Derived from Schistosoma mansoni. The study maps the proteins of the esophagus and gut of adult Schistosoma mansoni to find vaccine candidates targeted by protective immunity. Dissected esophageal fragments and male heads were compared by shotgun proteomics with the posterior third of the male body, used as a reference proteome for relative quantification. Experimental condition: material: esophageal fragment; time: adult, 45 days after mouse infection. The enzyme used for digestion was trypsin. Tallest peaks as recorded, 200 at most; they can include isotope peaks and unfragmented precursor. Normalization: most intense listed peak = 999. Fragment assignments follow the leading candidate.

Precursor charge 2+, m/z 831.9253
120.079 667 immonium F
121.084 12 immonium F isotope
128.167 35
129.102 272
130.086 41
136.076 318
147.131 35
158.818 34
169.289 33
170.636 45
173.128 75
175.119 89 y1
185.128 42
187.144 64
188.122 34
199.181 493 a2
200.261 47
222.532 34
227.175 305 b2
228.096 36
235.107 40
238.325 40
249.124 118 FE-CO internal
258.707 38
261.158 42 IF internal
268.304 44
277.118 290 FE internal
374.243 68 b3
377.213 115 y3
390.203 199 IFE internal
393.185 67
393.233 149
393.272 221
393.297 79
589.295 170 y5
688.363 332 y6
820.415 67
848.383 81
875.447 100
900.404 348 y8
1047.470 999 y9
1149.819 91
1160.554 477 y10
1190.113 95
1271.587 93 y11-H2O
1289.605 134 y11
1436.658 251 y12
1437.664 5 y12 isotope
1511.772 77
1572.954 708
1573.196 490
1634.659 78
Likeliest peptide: IIFELFN[-17.0265]DVPDTTR [likely]
Observed mass: 1661.836 Da